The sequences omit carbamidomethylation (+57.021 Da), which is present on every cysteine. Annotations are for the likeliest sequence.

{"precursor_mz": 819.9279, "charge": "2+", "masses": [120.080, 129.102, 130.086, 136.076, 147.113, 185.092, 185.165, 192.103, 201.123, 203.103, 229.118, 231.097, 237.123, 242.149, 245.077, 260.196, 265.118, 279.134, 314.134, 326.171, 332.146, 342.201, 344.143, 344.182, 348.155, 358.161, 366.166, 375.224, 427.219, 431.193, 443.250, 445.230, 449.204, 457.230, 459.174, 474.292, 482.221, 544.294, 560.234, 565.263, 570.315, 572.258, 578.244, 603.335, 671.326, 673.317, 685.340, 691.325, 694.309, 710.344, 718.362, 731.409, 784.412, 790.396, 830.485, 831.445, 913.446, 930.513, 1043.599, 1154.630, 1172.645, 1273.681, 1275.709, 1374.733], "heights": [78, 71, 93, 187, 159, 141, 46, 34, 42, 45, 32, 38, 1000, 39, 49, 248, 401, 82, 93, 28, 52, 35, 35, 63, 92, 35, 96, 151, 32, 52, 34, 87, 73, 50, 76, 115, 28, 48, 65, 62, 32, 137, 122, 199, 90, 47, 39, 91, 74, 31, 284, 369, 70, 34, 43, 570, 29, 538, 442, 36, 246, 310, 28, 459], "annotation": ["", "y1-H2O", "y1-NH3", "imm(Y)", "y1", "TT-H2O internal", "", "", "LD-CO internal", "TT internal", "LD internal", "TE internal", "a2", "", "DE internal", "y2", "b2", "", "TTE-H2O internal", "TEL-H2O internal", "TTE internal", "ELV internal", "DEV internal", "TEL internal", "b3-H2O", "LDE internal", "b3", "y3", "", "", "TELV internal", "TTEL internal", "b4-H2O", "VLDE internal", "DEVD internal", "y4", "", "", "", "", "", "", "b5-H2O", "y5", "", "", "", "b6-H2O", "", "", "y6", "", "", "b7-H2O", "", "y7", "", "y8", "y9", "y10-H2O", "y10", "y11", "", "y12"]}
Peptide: TYTTELVLDEVDIK
Probability: 99%
Modifications: none | Calculated monoisotopic mass: 1637.8400 Da | Share of listed intensity explained: 82% | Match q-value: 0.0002

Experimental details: Material from Flavobacterium johnsoniae was analysed. Sample conditions: strain: CJ1827 (streptomycin-resistant derivative of ATCC 17061); material: cell lysate; medium: Casitone Yeast Extract (CYE); extract: anti-GFP co-immunoprecipitation after DSSO cross-linking. The peptides result from digestion with trypsin. What were the spectra measured on? Q Exactive Plus. These are deconvoluted peaks, so an ion of higher charge, the precursor included, can appear at its 1+ m/z.